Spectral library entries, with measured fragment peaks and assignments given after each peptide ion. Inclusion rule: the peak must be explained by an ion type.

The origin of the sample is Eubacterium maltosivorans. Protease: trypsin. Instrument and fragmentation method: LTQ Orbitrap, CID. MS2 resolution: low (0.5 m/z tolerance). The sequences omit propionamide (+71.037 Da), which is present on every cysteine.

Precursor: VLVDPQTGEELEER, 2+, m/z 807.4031
[304.23, 8] = y2
[427.14, 36] = b4
[433.39, 8] = y3
[546.15, 8] = y4
[594.59, 46] = y10^2
[651.91, 26] = y11^2
[675.32, 16] = y5
[701.44, 67] = y12^2
[753.48, 16] = b7
[861.30, 15] = y7
[962.66, 30] = y8
[1187.40, 100] = y10
[1302.50, 51] = y11
[1303.59, 11] = y11 iso1
[1401.64, 26] = y12
[1402.50, 15] = y12 iso1
Estimated probability: 0.99